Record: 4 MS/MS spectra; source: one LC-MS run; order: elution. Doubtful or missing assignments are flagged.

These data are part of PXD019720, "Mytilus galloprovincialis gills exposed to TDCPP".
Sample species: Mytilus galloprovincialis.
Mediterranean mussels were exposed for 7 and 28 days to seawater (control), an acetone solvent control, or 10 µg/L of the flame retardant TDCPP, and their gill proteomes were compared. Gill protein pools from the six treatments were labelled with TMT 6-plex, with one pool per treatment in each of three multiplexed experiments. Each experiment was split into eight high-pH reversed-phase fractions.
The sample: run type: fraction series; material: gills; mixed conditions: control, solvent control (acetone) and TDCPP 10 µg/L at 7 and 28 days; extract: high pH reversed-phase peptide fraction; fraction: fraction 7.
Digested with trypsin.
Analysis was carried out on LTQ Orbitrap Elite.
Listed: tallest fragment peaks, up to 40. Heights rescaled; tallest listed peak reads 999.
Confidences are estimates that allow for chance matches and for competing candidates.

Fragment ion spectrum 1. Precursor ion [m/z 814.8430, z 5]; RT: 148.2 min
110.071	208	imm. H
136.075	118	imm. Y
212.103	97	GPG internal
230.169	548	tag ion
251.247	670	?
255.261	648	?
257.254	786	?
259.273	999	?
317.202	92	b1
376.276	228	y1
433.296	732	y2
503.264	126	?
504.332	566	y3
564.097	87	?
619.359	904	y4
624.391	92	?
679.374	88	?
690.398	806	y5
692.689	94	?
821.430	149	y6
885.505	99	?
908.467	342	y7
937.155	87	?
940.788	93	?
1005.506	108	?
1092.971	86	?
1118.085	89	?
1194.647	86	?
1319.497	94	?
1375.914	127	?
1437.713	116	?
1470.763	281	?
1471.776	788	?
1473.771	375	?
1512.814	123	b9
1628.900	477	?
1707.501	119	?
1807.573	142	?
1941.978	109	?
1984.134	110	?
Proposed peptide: [TMT6plex]-SIYGNK[TMT6plex]FEDENFK[TMT6plex]LNHTGPGILSMAN[Deamidated]AGK[TMT6plex] 90%
Molecular formula: C171[13C]16H293N41[15N]4O53S
Calculated monoisotopic mass: 4069.1754 Da
Precursor error: +0.8 ppm
Cleavages seen: 9 of 28

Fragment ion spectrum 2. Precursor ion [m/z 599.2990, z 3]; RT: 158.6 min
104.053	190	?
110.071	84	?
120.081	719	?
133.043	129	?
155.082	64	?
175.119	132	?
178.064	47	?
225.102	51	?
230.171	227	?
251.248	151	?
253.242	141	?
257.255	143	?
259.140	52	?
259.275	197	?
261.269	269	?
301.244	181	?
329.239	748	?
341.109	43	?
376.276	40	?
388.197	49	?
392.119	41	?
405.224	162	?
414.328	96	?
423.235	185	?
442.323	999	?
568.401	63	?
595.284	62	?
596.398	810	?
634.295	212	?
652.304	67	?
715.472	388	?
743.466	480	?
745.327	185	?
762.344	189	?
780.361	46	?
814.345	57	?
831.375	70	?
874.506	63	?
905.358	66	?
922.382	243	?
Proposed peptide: unassigned

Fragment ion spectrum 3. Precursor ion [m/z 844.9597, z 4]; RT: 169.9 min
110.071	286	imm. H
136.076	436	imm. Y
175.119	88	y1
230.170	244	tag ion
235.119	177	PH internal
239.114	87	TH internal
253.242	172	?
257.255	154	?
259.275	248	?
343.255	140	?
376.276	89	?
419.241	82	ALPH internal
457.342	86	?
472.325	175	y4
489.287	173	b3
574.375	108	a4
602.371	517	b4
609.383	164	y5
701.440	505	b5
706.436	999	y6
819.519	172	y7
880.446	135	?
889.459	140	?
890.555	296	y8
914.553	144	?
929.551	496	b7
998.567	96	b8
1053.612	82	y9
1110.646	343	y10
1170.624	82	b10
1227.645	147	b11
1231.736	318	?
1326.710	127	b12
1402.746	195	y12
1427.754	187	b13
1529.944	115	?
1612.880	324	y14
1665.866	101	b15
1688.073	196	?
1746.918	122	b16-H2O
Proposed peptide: [TMT6plex]-TTGIVLDS[Dehydrated]GDGVTHTVPIYEGYALPHAILR 75%; [TMT6plex]-TTGIVLDSGD[Dehydrated]GVTHTVPIYEGYALPHAILR 10%

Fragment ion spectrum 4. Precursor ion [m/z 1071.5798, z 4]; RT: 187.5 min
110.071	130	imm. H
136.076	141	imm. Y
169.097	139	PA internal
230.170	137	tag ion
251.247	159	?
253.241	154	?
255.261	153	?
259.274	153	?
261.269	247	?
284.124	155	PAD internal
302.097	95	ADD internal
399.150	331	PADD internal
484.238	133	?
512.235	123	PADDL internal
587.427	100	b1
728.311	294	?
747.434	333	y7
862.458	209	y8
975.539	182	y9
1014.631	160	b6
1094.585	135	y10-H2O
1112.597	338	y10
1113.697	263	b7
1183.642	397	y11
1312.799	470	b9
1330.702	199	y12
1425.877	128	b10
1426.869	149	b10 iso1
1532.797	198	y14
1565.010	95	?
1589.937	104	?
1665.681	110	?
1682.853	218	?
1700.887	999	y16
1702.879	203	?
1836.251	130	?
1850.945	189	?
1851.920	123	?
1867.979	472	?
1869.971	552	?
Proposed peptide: [TMT6plex]-K[TMT6plex]GS[Dehydrated]ITSVQAIYVPADDLTDPAPATTFAHLDATTVLSR 15%; [TMT6plex]-K[TMT6plex]GSITS[Dehydrated]VQAIYVPADDLTDPAPATTFAHLDATTVLSR 15%; [TMT6plex]-K[TMT6plex]GSIT[Dehydrated]SVQAIYVPADDLTDPAPATTFAHLDATTVLSR 5%